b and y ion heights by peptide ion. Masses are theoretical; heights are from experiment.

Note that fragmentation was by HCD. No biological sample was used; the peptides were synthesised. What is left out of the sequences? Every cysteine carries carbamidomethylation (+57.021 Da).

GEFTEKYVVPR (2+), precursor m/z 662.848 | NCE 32
175.119	17	y1+
187.071	23	b2+
272.172	40	y2+
334.140	16	b3+
371.240	27	y3+
381.237	9	y6++
435.187	12	b4+
445.758	3	y7++
470.309	39	y4+
496.282	23	y8++
527.266	5	b9++
564.230	5	b5+
569.816	46	y9++
633.372	100	y5+
692.325	2	b6+
761.467	61	y6+
855.388	9	b7+
890.509	43	y7+
954.457	7	b8+
991.557	37	y8+
1053.525	6	b9+
1138.625	15	y9+
1150.578	1	b10+

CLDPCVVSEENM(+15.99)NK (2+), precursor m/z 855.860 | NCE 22
261.156	4	y2+
274.122	34	b2+
389.149	97	b3+
408.191	3	y3+
486.202	2	b4+
522.234	10	y4+
613.263	2	y10++
646.232	6	b5+
651.277	10	y5+
661.789	83	y11++
719.303	31	y12++
745.301	36	b6+
775.845	2	y13++
780.319	12	y6+
844.369	46	b7+
867.351	64	y7+
931.401	6	b8+
966.420	48	y8+
1060.444	5	b9+
1065.488	12	y9+
1189.486	4	b10+
1225.519	5	y10+
1322.572	100	y11+
1437.599	36	y12+

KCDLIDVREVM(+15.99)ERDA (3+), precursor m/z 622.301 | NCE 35
181.095	2	y3++
205.082	3	y2+
289.133	10	b2+
361.183	6	y3+
373.181	1	b6++
404.160	8	b3+
490.226	3	y4+
517.244	5	b4+
560.774	100	y9++
618.288	6	y10++
630.328	3	b5+
637.261	1	y5+
674.830	4	y11++
731.372	13	y12++
736.329	3	y6+
745.355	20	b6+
788.885	20	y13++
865.372	2	y7+
868.901	30	y14++

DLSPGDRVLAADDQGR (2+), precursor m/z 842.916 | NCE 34
175.119	17	y1+
229.118	11	b2+
232.140	4	y2+
316.150	3	b3+
360.199	85	y3+
475.226	37	y4+
550.794	41	y10++
590.253	4	y5+
608.307	2	y11++
661.290	9	y6+
663.320	2	b13++
685.345	13	y13++
728.861	10	y14++
732.327	14	y7+
785.403	100	y15++
840.421	2	b8+
845.411	16	y8+
944.480	13	y9+
953.505	2	b9+
1024.542	3	b10+
1095.579	8	b11+
1210.606	35	b12+
1325.633	41	b13+
1510.713	2	b15+

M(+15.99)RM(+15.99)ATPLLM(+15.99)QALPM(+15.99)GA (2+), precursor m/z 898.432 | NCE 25
391.165	72	y4+
473.746	11	b8++
504.249	9	y5+
522.216	11	b4+
575.286	29	y6+
611.293	33	b10++
623.264	100	b5+
703.344	14	y7+
703.354	14	b12++
833.401	36	b7+
850.380	13	y8+
853.908	38	b15++
946.485	38	b8+
1093.520	22	b9+
1173.601	39	y11+
1221.579	20	b10+
1405.700	27	b12+

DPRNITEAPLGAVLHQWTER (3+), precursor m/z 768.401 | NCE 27
175.119	15	y1+
405.209	14	y3+
428.707	44	y6++
449.225	13	b8++
485.249	29	y7++
497.751	8	b9++
534.783	26	y8++
570.301	13	y9++
582.804	25	b11++
591.289	25	y4+
598.812	22	y10++
618.323	41	b12++
703.881	45	y12++
719.347	57	y5+
724.399	53	b14++
739.399	19	y13++
826.405	12	b7+
856.406	100	y6+
897.442	32	b8+
949.997	9	b17++
969.490	52	y7+
1196.617	14	y10+